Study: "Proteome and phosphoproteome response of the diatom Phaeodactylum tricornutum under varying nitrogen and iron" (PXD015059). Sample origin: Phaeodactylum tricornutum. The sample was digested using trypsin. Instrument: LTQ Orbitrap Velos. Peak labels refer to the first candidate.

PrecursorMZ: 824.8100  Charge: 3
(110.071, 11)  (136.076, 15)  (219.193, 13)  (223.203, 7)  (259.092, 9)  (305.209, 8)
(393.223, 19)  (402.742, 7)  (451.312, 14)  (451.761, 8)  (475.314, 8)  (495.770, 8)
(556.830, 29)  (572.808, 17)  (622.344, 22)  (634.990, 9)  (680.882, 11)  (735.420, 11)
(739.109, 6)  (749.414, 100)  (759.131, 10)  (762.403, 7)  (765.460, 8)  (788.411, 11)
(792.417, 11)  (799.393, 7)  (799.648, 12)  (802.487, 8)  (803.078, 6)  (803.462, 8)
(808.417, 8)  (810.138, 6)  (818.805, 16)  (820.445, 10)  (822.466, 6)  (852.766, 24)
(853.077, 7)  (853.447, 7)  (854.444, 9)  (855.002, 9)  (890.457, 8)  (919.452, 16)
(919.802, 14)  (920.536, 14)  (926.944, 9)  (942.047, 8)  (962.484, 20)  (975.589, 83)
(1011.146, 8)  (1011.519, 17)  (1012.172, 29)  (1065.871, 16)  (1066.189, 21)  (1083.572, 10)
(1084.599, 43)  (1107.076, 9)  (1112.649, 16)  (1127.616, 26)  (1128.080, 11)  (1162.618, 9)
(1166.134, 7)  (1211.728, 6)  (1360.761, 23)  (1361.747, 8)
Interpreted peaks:
110.07  immonium H
451.31  y1
475.31  b2
556.83  y6 2+
749.41  b12 2+
765.46  y3
788.41  b5-H2O
818.81  parent-H2O 3+
942.05  y14 2+
975.59  y5
1112.65  y6
1162.62  b9
1211.73  y7
1360.76  b11
Leading candidate: (itraq8)-GLDDTIAATVVHPIWQK(itraq8) - 99%
PTMs: an iTRAQ 8-plex tag on the N-terminus and an iTRAQ 8-plex tag on K17; Chemical formula: C99[13C]14H182N28[15N]2O31; Monoisotopic mass: 2471.3998 Da; Precursor mass error: +3.4 ppm; Matched intensity: 36%; Backbone bonds with an ion: 8 of 16; Residues the ladder does not order: G1-L2, D4-T9, P13-I14, W15-Q16